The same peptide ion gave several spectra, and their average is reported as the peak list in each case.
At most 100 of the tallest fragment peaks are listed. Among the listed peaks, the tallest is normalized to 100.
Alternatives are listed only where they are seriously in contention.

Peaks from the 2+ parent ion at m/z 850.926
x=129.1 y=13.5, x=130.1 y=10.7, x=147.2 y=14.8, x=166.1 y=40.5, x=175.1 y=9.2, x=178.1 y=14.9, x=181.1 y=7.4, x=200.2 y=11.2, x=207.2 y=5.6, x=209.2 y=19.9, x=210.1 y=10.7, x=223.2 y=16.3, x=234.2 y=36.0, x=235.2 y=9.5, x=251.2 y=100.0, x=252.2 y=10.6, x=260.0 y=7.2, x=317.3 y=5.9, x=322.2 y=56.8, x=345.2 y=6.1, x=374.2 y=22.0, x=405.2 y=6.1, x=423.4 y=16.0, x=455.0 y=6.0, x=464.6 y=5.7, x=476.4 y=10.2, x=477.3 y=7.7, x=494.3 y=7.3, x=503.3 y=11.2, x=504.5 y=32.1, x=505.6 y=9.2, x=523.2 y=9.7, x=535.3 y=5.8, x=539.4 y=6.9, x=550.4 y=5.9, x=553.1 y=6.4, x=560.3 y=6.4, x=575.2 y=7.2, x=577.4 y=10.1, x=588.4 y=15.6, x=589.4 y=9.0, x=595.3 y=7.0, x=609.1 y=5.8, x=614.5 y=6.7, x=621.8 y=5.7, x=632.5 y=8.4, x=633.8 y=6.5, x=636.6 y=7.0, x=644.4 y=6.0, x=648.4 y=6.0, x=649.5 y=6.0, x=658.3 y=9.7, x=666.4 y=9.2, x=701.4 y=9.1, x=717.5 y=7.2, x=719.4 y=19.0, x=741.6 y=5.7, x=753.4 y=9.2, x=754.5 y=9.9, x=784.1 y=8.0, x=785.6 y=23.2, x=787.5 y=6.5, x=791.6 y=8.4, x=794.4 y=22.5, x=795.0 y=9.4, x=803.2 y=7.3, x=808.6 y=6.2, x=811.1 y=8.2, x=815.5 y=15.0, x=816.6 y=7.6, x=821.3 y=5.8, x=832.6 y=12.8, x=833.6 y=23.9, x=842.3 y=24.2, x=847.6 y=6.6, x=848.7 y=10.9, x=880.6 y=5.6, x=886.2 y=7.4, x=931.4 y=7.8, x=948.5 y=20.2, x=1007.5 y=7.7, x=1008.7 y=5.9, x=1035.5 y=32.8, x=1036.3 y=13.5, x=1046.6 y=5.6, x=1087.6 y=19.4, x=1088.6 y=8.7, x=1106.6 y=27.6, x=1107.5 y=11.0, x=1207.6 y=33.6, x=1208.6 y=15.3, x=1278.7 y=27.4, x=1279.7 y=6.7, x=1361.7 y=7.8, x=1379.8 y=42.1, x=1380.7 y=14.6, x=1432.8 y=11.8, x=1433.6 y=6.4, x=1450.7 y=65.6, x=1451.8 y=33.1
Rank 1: IHATATASTQSEEGGLK [0.99]
PTMs: none | Order not shown by the fragments: G15-L16
Ion assignments:
y1-H2O	129.1
y1	147.2
a2	223.2
b2	251.2
y3	317.3
b3	322.2
y4	374.2
b4-H2O	405.2
b4	423.4
b5-H2O	476.4
b5	494.3
y5	503.3
b6-H2O	577.4
b6	595.3
y6	632.5
b7-H2O	648.4
b7	666.4
y7-H2O	701.4
y7	719.4
b8	753.4
y16^2	794.4
precursor-H2O^2	842.3
y8	847.6
y9-NH3	931.4
y9	948.5
y10	1035.5
y11	1106.6
y11+i	1107.5
y12	1207.6
y12+i	1208.6
y13	1278.7
y13+i	1279.7
y14-H2O	1361.7
y14	1379.8
y14+i	1380.7
y15	1450.7
y15+i	1451.8

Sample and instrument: The origin of the sample is Zea mays. Method used for fragmentation: HCD. Fragment masses are of low resolution, good to about 0.5 m/z.